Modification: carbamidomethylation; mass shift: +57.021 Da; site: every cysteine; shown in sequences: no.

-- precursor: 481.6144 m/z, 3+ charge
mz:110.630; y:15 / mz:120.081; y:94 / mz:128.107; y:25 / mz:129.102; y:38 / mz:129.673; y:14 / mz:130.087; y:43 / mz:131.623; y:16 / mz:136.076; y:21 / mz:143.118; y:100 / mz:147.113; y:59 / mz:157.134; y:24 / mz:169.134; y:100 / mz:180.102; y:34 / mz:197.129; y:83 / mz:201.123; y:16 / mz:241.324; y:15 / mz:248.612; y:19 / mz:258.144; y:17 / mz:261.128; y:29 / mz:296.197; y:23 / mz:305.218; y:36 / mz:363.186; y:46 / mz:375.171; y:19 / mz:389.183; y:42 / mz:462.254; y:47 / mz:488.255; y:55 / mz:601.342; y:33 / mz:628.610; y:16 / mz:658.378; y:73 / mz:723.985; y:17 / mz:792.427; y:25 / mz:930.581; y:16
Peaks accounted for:
129.102 y1-H2O
130.087 y1-NH3
147.113 y1
197.129 b2-CH4SO
258.144 y2-H2O
261.128 b2
296.197 PVV internal
363.186 y3
375.171 M(+15.99)QV internal
389.183 b3
462.254 y4
488.255 b4
601.342 b5
658.378 y6
Candidates:
1) LM(+15.99)QVLLAPVVSEK - 0.99
Mods: oxidation on M2
Formula: C65H115N15O19S
Mass error: -0.0 ppm
Intensity explained: 50%
Order not shown by the fragments: L1-M2, L6-A7, P8-V9, S11-E12

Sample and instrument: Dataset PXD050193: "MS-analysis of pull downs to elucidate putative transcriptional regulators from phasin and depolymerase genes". The sample was obtained from Cupriavidus necator H16. Biotinylated promoter DNA on streptavidin magnetic beads pulled down proteins from French-press lysates. Eluates were separated by SDS-PAGE, then in-gel reduced, alkylated and trypsin-digested, and desalted on C18 StageTips. Analysis used a 50 cm C18 nanoLC column on a Q Exactive HF, DDA top10 HCD. Sample details: strain: Re2058/pCB113 (derived from H16); material: promoter pull-down eluate from crude protein extract; medium: mineral salts medium with canola oil and urea; treatment: promoter DNA pull-down. Protein cleavage by trypsin. Run on Q Exactive HF. The software merged each recognised isotope cluster into one peak at charge 1.